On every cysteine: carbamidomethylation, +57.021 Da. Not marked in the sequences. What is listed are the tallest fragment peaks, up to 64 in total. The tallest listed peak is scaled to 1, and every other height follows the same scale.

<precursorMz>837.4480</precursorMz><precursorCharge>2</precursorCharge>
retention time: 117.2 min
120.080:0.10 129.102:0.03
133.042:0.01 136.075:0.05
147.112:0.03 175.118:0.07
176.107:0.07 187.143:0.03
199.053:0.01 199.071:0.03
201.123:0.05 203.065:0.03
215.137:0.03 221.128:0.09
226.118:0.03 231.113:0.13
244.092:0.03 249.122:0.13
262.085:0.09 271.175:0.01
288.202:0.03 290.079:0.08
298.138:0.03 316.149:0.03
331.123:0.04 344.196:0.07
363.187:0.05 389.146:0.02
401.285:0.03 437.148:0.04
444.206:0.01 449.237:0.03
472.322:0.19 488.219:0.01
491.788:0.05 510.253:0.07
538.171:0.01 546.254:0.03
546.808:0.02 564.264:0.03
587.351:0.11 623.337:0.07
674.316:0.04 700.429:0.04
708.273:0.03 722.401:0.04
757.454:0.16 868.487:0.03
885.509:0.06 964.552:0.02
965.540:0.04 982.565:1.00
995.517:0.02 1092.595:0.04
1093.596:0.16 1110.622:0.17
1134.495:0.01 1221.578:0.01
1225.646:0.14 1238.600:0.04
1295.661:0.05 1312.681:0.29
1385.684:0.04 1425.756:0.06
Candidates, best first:
  FTISDQPQGIDALLR	99%
Mods: none
Formula: C74H120N20O24
Calculated mass: 1672.8784 Da
Mass error: +1.8 ppm
Neutral mass: 1672.881 Da
Fragment ions: 120.080 (imm. F), 175.118 (y1), 187.143 (TI-CO internal), 201.123 (IS internal), 203.065 (SD internal), 215.137 (TI internal), 221.128 (a2), 226.118 (QP internal), 231.113 (b2-H2O), 244.092 (DQ internal), 249.122 (b2), 271.175 (y2-NH3), 288.202 (y2), 298.138 (ISD-H2O internal), 316.149 (ISD internal), 331.123 (SDQ internal), 344.196 (b3-H2O), 401.285 (y3), 444.206 (ISDQ internal), 449.237 (b4), 472.322 (y4), 491.788 (y9++), 546.254 (b5-H2O), 546.808 (y10-H2O++), 564.264 (b5), 587.351 (y5), 674.316 (b6-H2O), 700.429 (y6), 757.454 (y7), 868.487 (y8-NH3), 885.509 (y8), 964.552 (y9-H2O), 965.540 (y9-NH3), 982.565 (y9), 1093.596 (y10-NH3), 1110.622 (y10), 1225.646 (y11), 1295.661 (y12-NH3), 1312.681 (y12), 1425.756 (y13)
Probable second peptide in the scan: CEFQDCLVLFSEK, 2+, precursor 837.88. Ions: 147.112 (y1), 290.079 (b2), 363.187 (y3), 437.148 (b3), 510.253 (y4), 623.337 (y5), 722.401 (y6), 995.517 (y8), 1238.600 (y10)

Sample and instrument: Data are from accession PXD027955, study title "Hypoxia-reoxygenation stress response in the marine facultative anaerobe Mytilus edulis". The material is from Mytilus edulis. The sample: material: digestive gland mitochondria; extract: phosphoprotein enrichment; treatment: normoxic control. The digesting enzyme was trypsin. Measurements were performed with Q Exactive as the instrument.